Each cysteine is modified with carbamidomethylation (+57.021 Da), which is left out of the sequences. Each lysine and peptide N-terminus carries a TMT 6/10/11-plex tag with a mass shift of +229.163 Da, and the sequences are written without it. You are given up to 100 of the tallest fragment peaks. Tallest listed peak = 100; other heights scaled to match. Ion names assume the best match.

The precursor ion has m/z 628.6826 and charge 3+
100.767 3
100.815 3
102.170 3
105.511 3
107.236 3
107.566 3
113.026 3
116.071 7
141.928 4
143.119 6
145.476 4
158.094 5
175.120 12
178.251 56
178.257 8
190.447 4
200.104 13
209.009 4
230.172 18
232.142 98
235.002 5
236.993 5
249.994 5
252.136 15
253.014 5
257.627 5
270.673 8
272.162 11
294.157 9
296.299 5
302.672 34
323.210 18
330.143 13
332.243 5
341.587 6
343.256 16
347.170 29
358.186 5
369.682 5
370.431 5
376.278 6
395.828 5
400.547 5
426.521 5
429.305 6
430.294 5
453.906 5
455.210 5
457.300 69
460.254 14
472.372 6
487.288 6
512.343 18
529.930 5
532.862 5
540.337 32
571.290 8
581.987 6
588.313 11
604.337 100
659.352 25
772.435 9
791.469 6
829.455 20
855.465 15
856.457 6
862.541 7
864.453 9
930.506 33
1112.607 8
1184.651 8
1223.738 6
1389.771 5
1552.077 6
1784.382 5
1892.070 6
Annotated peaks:
158.09: y1-NH3
175.12: y1
200.10: internal-AQ
230.17: whole tag
232.14: y2
252.14: internal-PPG
272.16: internal-TGL
330.14: y3-NH3
343.26: b1
347.17: y3
429.31: a2
457.30: b2
460.25: y4
540.34: b3-CH4SO
571.29: y5-NH3
588.31: y5
604.34: b3
659.35: y6
772.44: y7
791.47: b6-CH4SO
829.46: y8
855.47: b6
930.51: y9
1112.61: b9
Candidate sequences:
* LNM[+15.9949]PPGVTGLAQIN[+0.9840]GR 99%
Modifications: oxidation on M3 and deamidation on N14
Molecular formula: C78[13C]4H139N22[15N]O25S
Monoisotopic mass: 1883.0138 Da
Error: +6.5 ppm
Protein's organism: Desulfitobacterium hafniense
Observed mass: 1883.026 Da
Order taken from the database: P4-G6

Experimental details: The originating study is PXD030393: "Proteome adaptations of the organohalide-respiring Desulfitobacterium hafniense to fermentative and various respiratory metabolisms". The origin of the sample is Desulfitobacterium hafniense DCB-2. Sample conditions: strain: DCB-2; material: cells; extract: OFF-Gel peptide fraction; fraction: 08. The sample was digested using trypsin. Spectra were recorded on Orbitrap Fusion Lumos using HCD fragmentation.